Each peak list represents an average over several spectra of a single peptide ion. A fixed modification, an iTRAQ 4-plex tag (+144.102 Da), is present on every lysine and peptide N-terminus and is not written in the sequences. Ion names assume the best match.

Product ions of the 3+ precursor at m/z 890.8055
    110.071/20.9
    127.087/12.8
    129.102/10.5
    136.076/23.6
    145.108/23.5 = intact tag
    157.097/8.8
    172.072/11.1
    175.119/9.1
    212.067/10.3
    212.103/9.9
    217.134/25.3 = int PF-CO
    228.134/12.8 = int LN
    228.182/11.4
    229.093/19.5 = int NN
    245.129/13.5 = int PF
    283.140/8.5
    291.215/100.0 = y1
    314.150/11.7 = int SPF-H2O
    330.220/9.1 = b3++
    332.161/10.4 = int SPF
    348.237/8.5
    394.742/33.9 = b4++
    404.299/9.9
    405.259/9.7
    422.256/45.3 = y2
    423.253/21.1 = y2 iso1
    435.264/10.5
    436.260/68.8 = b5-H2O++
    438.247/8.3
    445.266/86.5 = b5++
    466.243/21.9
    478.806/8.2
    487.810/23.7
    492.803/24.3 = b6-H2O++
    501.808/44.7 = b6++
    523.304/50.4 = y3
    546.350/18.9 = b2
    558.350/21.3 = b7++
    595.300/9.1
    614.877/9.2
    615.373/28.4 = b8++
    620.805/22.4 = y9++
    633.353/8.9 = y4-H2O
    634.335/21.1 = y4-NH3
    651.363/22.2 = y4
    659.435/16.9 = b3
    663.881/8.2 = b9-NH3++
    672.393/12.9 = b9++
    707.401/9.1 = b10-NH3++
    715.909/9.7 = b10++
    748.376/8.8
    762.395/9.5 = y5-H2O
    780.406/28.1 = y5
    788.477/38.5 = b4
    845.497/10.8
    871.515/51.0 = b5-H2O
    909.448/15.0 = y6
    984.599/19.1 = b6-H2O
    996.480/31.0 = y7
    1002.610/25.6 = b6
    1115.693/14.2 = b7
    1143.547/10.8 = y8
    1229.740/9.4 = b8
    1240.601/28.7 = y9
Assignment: KELETILNNSPFSEEQTMK
Conf.: very high
Formula: C108[13C]9H192N27[15N]3O38S | Calculated mass: 2669.3948 Da | Matched intensity: 80% | Bond coverage: 17 of 18 | From protein: High molecular weight rhoptry protein 2 (RhopH2, C0H571) | Residues: 1009-1027

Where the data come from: Source organism: Plasmodium falciparum. The peptide ions were fragmented by HCD.